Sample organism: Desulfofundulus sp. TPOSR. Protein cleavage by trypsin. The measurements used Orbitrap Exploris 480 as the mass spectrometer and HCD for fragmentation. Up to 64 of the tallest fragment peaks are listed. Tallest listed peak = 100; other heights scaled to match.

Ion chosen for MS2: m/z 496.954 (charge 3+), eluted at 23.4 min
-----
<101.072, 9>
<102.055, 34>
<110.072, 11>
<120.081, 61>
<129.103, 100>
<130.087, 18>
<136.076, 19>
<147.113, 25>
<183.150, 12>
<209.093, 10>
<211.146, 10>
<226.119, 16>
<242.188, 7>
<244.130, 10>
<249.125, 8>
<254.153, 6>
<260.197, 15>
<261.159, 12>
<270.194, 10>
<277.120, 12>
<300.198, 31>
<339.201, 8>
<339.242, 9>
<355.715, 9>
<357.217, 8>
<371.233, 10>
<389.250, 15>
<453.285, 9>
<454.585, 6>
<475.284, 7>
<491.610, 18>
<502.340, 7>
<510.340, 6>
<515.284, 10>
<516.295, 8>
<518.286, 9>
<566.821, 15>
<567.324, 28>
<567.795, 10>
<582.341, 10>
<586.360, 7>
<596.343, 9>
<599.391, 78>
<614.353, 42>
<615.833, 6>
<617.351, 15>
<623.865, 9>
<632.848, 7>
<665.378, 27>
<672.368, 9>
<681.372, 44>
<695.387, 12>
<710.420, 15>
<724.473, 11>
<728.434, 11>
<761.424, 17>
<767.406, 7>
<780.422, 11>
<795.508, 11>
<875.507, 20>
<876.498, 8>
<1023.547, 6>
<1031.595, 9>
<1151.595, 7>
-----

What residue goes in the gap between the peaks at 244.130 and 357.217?
The residue matching the gap of 113.087 is leucine or isoleucine (L/I), residue mass 113.084.

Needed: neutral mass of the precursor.
1487.840 Da, i.e. (m/z − 1.00728) × 3.

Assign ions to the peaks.
| m/z | ion |
|---|---|
| 102.055 | immonium E |
| 120.081 | immonium F |
| 129.103 | y1-H2O |
| 130.087 | y1-NH3 |
| 147.113 | y1 |
| 183.150 | PL-CO internal |
| 211.146 | PL internal |
| 226.119 | b2-H2O |
| 242.188 | KL internal |
| 244.130 | b2 |
| 249.125 | FE-CO internal |
| 261.159 | y2 |
| 277.120 | FE internal |
| 300.198 | y5^2 |
| 339.201 | b3-H2O |
| 339.242 | PLK internal |
| 355.715 | y6-H2O^2 |
| 357.217 | b3 |
| 371.233 | LTGV internal |
| 389.250 | y3 |
| 453.285 | PLKN internal |
| 502.340 | y4 |
| 515.284 | b5 |
| 516.295 | y9^2 |
| 566.821 | y10^2 |
| 586.360 | a6 |
| 596.343 | b6-H2O |
| 599.391 | y5 |
| 614.353 | b6 |
| 710.420 | y6-H2O |
| 728.434 | y6 |
| 761.424 | b7 |
| 875.507 | y7 |
| 1031.595 | y9 |

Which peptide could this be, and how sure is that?
- DKLTGVFEPLKNK, near certain

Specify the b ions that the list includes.
b2, b3, b5, b6 and b7.

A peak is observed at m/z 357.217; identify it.
Ion: b3. m/z: 357.217. Corresponds to the first 3 residues (DKL), charge 1+.

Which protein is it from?
DUF2442 domain-containing protein (GFC01_06255, A0A6N7IQK5, Desulfofundulus thermobenzoicus), residues 35 to 47.